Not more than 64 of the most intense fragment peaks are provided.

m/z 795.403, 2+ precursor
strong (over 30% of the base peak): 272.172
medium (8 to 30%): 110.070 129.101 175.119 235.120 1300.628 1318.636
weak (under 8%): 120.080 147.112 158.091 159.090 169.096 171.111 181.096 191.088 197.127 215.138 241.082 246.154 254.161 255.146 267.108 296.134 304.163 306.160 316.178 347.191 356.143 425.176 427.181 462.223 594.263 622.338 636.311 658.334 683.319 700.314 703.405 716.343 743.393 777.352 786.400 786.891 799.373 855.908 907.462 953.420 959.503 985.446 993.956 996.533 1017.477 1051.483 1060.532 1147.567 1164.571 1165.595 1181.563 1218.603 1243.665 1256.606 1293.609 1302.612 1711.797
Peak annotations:
110.070 → imm H
158.091 → y1-17
159.090 → imm W
171.111 → internal VA
175.119 → y1
197.127 → internal PV
235.120 → b2
254.161 → y2-18
255.146 → y2-17
272.172 → y2
316.178 → b3-18
786.400 → prec-18^2
786.891 → prec-17^2
1256.606 → y10
1300.628 → b11-18
1318.636 → b11
Possible peptides:
#1 HPVWYHNVVADPR (prob. 0.90)
Modifications: none
Elemental formula: C74H104N22O18
Backbone bonds with an ion: 4 of 12
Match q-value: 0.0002
Measured neutral mass: 1588.791 Da
Stretches of unproven order: H1-P2, W4-D11

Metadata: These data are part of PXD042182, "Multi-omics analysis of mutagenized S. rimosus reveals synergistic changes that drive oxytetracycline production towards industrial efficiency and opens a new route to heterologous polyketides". Sample source (organism): Streptomyces rimosus subsp. rimosus. Sample details: material: cells. Cleavage enzyme: trypsin. MS/MS acquired on Q Exactive HF. Fragment peaks have been charge-reduced to 1+ wherever their charge could be determined.